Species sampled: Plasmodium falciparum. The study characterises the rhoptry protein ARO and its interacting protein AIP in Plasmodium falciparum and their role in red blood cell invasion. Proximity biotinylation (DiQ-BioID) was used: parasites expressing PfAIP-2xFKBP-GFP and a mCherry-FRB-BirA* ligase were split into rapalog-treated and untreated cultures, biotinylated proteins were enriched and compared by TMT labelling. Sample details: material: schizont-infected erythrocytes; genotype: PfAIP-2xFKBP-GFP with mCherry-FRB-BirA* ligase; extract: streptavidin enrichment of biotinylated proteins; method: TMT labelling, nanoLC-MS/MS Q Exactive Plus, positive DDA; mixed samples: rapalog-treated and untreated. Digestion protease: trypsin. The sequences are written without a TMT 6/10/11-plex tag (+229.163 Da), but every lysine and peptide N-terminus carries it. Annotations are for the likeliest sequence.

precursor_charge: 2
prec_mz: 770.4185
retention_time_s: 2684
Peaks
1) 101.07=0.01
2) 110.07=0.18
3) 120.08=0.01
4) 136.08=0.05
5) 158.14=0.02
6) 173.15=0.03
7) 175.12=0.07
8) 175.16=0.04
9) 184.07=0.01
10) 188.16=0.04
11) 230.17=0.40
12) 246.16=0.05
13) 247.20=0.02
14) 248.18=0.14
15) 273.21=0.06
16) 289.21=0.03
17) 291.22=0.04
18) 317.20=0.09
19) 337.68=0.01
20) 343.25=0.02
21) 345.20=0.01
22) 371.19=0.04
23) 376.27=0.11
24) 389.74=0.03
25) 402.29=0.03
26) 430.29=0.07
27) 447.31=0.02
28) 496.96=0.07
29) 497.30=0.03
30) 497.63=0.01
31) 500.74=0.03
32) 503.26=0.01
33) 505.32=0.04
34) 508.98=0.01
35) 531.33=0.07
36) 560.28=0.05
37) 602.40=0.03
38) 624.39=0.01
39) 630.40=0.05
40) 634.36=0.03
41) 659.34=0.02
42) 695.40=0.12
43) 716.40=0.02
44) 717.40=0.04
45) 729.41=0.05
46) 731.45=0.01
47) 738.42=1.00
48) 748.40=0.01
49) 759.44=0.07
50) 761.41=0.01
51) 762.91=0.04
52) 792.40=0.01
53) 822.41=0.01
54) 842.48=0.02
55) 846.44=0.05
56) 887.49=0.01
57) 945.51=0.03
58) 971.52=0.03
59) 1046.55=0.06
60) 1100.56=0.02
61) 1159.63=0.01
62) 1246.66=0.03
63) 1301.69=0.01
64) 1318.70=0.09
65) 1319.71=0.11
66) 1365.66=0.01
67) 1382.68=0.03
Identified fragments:
y1 376.27
y2 505.32
y3 634.36
b1 317.20
b2 430.29
b3 531.33
b4 630.40
b5 759.44
y4-CH4SO 717.40
y5-CH4SO 846.44
y6-CH4SO 945.51
y7-CH4SO 1046.55
b6-CH4SO 842.48
b7-CH4SO 971.52
b8-CH4SO 1100.56
a1 289.21
a2 402.29
a4 602.40
a5 731.45
precursor-CH4SO(2+) 738.42
precursor-H2O(2+) 761.41
tag ion 230.17
Peptide: SITVEM[+15.9949]EEK
Certainty: 90%
Modified residues: oxidation on M6; Chemical formula: C60[13C]8H116N12[15N]2O23S; Calculated mass: 1538.8268 Da; Protein match: Nuclear segregation protein (PF3D7_0617200, C6KT13); Residues: 234-242; Protein's organism: Plasmodium falciparum; Neutral mass: 1538.822 Da; Order not fixed by the main ion series: none